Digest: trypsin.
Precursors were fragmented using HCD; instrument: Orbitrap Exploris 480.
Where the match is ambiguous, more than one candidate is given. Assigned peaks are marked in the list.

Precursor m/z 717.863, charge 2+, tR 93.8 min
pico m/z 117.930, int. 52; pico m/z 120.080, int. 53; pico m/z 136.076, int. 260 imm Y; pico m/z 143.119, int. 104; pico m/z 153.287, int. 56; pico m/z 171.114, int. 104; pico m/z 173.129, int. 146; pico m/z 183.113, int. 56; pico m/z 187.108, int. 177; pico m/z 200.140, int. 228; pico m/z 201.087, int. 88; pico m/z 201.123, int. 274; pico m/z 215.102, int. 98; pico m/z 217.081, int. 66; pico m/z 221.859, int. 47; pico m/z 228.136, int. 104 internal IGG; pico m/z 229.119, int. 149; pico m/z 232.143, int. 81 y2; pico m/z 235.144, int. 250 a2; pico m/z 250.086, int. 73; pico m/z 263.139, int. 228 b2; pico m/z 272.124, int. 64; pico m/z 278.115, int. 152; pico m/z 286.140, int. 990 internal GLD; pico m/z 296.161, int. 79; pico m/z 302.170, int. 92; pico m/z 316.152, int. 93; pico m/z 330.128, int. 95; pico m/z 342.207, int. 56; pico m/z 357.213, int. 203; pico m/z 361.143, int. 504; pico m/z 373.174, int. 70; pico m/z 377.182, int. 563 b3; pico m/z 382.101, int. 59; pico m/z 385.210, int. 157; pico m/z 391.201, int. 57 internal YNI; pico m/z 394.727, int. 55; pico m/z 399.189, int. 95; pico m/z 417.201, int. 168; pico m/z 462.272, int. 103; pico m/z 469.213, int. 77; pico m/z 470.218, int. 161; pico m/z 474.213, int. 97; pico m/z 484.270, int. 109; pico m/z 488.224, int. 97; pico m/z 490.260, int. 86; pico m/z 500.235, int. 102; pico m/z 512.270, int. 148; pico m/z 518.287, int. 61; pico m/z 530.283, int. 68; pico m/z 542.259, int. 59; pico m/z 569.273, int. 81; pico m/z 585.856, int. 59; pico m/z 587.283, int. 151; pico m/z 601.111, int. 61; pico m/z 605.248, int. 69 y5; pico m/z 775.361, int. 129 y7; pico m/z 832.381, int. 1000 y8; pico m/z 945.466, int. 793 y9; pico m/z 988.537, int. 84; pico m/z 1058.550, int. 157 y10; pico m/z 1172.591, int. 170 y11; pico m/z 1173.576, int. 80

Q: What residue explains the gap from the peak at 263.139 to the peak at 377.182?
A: The residue mass of asparagine (N) is 114.043, which matches the gap of 114.043.

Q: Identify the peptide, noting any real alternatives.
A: VYNIIGGLDEEGR [90%]

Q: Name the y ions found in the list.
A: y2, y5, y7, y8, y9, y10 and y11.